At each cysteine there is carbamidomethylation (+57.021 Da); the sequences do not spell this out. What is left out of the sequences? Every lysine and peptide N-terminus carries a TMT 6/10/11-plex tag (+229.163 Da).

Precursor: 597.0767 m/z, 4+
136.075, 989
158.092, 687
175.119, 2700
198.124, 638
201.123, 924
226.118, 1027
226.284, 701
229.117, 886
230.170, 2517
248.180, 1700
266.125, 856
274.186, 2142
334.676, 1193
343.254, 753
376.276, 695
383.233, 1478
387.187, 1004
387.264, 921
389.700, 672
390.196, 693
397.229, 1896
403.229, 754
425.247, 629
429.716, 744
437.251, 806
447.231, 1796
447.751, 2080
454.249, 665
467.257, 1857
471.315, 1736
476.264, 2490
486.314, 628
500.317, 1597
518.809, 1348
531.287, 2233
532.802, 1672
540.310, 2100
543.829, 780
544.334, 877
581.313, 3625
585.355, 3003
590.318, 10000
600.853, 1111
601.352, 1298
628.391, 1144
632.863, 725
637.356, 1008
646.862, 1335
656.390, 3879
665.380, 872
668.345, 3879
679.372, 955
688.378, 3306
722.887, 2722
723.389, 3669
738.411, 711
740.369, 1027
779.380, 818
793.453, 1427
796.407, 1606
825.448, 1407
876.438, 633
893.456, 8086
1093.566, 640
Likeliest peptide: LQNAHTGLDLTVPQHQEVR
Confidence: 99%
Modifications: only the fixed ones | Chemical formula: C100[13C]4H170N31[15N]O32 | Theoretical neutral mass: 2384.2763 Da | Error: +0.6 ppm | Intensity explained: 70% | Cleavages seen: 17 of 18 | Organism: Homo sapiens | Measured neutral mass: 2384.278 Da | Order not fixed by the main ion series: T11-V12
Explained peaks: 158.092 -> y1-NH3, 175.119 -> y1, 198.124 -> internal PQ-CO, 201.123 -> internal TV, 226.118 -> internal PQ, 229.117 -> internal LD, 230.170 -> tag ion, 266.125 -> internal QH, 274.186 -> y2, 334.676 -> y5++, 343.254 -> b1, 387.187 -> internal TGLD, 389.700 -> y6-H2O++, 390.196 -> y6-NH3++, 397.229 -> b5++, 403.229 -> y3, 447.231 -> y7++, 447.751 -> b6++, 467.257 -> b7-H2O++, 471.315 -> b2, 476.264 -> b7++, 531.287 -> y4, 532.802 -> b8++, 581.313 -> b9-H2O++, 585.355 -> b3, 590.318 -> b9++, 646.862 -> b10++, 656.390 -> b4, 668.345 -> y5, 688.378 -> b11-H2O++, 738.411 -> b12-NH3++, 779.380 -> y6-NH3, 793.453 -> b5, 796.407 -> y6, 876.438 -> y7-NH3, 893.456 -> y7, 1093.566 -> y9

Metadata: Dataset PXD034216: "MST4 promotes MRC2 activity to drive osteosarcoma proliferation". Species of origin: Homo sapiens. Experimental condition: strain: SaOS-2; material: osteosarcoma cells; tmt mix: MST4 overexpression and empty vector control, three replicates each. Digestion of the proteins employed trypsin. Fragmentation by HCD; spectra measured on Orbitrap Fusion.